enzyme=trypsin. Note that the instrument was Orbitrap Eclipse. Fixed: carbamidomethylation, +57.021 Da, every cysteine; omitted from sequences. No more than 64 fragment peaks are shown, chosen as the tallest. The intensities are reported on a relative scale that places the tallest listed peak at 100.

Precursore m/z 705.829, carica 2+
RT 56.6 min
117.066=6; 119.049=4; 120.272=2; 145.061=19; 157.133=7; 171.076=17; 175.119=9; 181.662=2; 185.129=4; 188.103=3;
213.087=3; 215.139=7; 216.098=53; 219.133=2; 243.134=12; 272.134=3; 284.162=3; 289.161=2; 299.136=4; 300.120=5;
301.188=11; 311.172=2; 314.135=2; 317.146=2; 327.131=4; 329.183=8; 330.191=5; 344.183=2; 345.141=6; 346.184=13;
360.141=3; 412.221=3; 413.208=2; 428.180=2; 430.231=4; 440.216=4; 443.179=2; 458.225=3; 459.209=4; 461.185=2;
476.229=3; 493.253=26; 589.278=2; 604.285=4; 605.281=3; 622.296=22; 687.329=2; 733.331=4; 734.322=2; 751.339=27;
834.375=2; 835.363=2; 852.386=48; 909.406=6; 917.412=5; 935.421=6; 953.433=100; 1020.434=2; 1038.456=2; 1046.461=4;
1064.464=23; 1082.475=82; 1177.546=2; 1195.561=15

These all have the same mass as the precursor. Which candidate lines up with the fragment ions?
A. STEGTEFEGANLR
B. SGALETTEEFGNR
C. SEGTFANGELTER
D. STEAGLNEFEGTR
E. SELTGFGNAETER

Option B: SGALETTEEFGNR. Counting the matched b and y ions gives 1 for A, 14 for B, 1 for C, 2 for D and 2 for E.

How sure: 99%
What each peak is: 117.066 -> a2, 145.061 -> b2, 157.133 -> internal AL-CO, 175.119 -> y1, 185.129 -> internal AL, 188.103 -> a3, 215.139 -> internal LE-CO, 216.098 -> b3, 243.134 -> internal LE, 272.134 -> y2-NH3, 289.161 -> y2, 301.188 -> a4, 311.172 -> b4-H2O, 329.183 -> b4, 344.183 -> internal LET, 346.184 -> y3, 360.141 -> internal TEE, 430.231 -> a5, 440.216 -> b5-H2O, 458.225 -> b5, 461.185 -> internal ETTE, 476.229 -> y4-NH3, 493.253 -> y4, 589.278 -> y10-H2O²⁺, 604.285 -> y5-H2O, 622.296 -> y5, 733.331 -> y6-H2O, 751.339 -> y6, 834.375 -> y7-H2O, 835.363 -> y7-NH3, 852.386 -> y7, 935.421 -> y8-H2O, 953.433 -> y8, 1064.464 -> y9-H2O, 1082.475 -> y9, 1177.546 -> y10-H2O, 1195.561 -> y10